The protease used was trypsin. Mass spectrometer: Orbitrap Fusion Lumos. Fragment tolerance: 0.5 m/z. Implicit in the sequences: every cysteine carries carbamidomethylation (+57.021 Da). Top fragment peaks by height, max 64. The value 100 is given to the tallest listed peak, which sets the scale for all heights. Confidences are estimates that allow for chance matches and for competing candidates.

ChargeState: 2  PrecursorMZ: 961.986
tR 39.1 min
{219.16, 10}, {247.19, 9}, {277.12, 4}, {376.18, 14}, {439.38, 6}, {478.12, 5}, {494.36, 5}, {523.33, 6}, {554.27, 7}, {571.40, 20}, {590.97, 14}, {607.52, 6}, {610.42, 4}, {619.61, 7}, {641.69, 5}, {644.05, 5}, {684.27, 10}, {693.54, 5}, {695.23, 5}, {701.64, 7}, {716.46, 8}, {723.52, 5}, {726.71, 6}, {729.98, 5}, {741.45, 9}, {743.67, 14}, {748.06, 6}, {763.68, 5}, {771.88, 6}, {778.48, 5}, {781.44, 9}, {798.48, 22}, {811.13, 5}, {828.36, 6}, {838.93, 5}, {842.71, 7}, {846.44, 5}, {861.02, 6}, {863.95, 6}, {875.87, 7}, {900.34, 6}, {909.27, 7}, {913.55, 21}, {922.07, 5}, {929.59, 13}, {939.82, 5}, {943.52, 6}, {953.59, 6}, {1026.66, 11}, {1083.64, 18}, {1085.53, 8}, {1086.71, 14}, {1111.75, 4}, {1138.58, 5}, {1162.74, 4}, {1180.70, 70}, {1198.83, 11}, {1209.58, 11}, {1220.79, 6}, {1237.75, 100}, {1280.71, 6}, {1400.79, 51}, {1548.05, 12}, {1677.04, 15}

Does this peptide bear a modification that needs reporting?
No modification to report.

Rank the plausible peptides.
FVEFYGPGLDNLPLADR
Certainty: 0.99

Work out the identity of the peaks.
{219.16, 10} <a(2)>, {247.19, 9} <b(2)>, {277.12, 4} <?>, {376.18, 14} <b(3)>, {439.38, 6} <?>, {478.12, 5} <?>, {494.36, 5} <?>, {523.33, 6} <b(4)>, {554.27, 7} <y(5)-NH3>, {571.40, 20} <y(5)>, {590.97, 14} <y(11)++>, {607.52, 6} <?>, {610.42, 4} <y(12)-H2O++>, {619.61, 7} <y(12)++>, {641.69, 5} <?>, {644.05, 5} <?>, {684.27, 10} <?>, {693.54, 5} <?>, {695.23, 5} <?>, {701.64, 7} <?>, {716.46, 8} <?>, {723.52, 5} <?>, {726.71, 6} <?>, {729.98, 5} <?>, {741.45, 9} <?>, {743.67, 14} <?>, {748.06, 6} <?>, {763.68, 5} <?>, {771.88, 6} <?>, {778.48, 5} <?>, {781.44, 9} <y(7)-NH3>, {798.48, 22} <y(7)>, {811.13, 5} <?>, {828.36, 6} <?>, {838.93, 5} <y(15)++>, {842.71, 7} <?>, {846.44, 5} <?>, {861.02, 6} <?>, {863.95, 6} <?>, {875.87, 7} <?>, {900.34, 6} <?>, {909.27, 7} <?>, {913.55, 21} <y(8)>, {922.07, 5} <?>, {929.59, 13} <?>, {939.82, 5} <?>, {943.52, 6} <?>, {953.59, 6} <?>, {1026.66, 11} <y(9)>, {1083.64, 18} <y(10)>, {1085.53, 8} <?>, {1086.71, 14} <?>, {1111.75, 4} <?>, {1138.58, 5} <?>, {1162.74, 4} <y(11)-H2O>, {1180.70, 70} <y(11)>, {1198.83, 11} <?>, {1209.58, 11} <?>, {1220.79, 6} <y(12)-NH3>, {1237.75, 100} <y(12)>, {1280.71, 6} <?>, {1400.79, 51} <y(13)>, {1548.05, 12} <y(14)>, {1677.04, 15} <y(15)>

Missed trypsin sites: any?
The peptide contains none.

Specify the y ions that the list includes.
y5, y7, y8, y9, y10, y11, y12, y13, y14 and y15.

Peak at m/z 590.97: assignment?
The signal at m/z 590.97 corresponds to y(11)++, namely the last 11 residues (PGLDNLPLADR), charge 2+.